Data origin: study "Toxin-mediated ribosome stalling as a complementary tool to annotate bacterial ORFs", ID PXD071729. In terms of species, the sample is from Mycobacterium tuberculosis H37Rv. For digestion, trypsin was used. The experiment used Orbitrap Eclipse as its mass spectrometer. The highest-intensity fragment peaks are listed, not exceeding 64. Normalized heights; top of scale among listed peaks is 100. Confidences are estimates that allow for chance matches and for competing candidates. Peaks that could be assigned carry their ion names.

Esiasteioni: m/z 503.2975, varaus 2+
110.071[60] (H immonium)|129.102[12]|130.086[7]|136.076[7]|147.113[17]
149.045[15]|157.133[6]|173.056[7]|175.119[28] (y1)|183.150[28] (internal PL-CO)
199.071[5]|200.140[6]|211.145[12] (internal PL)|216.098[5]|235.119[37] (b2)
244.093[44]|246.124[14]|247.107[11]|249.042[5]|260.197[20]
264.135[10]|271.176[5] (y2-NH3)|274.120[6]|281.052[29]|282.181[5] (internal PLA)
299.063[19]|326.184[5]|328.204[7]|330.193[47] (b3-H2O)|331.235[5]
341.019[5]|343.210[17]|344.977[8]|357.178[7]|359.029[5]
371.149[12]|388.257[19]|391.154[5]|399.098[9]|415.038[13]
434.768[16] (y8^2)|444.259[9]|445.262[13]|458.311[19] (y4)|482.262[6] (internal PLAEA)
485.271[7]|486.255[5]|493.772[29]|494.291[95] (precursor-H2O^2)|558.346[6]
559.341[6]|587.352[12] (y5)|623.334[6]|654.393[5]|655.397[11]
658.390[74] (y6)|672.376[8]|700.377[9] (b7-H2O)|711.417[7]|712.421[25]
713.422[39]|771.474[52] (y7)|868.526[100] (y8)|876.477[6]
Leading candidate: HPLAEAVIR
Confidence: 99%
Mods: none | Elemental formula: C45H76N14O12 | Precursor error: +3.7 ppm | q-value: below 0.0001 | Protein: Manganese-exporting P-type ATPase (ctpC, P9WPT5) | Location: 448-456 | Organism: Mycobacterium tuberculosis | Neutral mass: 1004.580 Da | Stretches of unproven order: A6-I8
Apparently also in the isolation window: QYGPLTPAR, 2+, precursor 501.77. Ions: y3 343.210, y4 444.259, y6 654.393, y7 711.417